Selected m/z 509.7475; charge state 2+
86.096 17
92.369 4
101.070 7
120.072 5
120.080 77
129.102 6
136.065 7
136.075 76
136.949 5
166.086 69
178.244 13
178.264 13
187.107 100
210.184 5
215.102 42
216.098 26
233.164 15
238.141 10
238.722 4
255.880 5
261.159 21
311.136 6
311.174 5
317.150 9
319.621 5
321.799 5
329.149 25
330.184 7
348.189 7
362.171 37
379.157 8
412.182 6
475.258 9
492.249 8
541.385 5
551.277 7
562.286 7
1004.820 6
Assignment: DVFLSQYF
ID confidence: 99%
Competing matches: none
Molecular formula: C50H67N9O14 | Calculated monoisotopic mass: 1017.4807 Da | Precursor mass error: -0.3 ppm | Termini: one end was not made by the enzyme
Matched peaks:
  166.086 y1 +F
  329.149 y2 +Y
  215.102 b2 +DV
  362.171 b3 +F
  475.258 b4 +L
  562.286 b5 +S
  311.136 y2-H2O
  187.107 a2
  216.098 int SQ
  233.164 int FL-CO
  261.159 int FL
  348.189 int FLS
  86.096 imm. L/I
  101.070 imm. Q
  120.080 imm. F
  136.075 imm. Y

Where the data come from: Experimental condition: organism: Saccharomyces cerevisiae. Enzyme used for proteolysis: trypsin. Ions fragmented via HCD.